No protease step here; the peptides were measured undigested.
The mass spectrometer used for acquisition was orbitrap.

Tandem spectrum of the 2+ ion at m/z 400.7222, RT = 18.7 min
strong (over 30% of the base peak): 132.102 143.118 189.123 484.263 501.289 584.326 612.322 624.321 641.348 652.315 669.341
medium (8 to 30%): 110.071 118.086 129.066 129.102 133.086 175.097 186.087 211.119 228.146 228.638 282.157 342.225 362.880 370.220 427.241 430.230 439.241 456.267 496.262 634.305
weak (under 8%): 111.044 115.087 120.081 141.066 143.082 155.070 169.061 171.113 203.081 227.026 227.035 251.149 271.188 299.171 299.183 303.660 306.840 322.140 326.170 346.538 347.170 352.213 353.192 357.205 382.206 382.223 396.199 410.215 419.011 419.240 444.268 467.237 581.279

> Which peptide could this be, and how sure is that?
{"ARAAGGQGL": "99%"}

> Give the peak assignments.
internal AA-CO (115.087) | internal AG (129.066) | y1 (132.102) | internal AA (143.082) | y2-H2O (171.113) | internal GQ (186.087) | y2 (189.123) | b2-NH3 (211.119) | b2 (228.146) | a3 (271.188) | b3-NH3 (282.157) | y3-H2O (299.171) | b3 (299.183) | b8-H2O++ (326.170) | a4 (342.225) | b4-H2O (352.213) | b4-NH3 (353.192) | b4 (370.220) | b5-NH3 (410.215) | b5 (427.241) | a6 (456.267) | b6-NH3 (467.237) | b6 (484.263) | a7 (584.326) | b7 (612.322) | a8 (641.348) | b8-NH3 (652.315) | b8 (669.341)

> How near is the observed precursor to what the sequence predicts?
m/z (calc) = 400.7223; error = -0.3 ppm.

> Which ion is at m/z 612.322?
Identity of m/z 612.322: b7 - the first 7 residues (ARAAGGQ), charge 1+.

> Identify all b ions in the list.
b2, b3, b4, b5, b6, b7 and b8.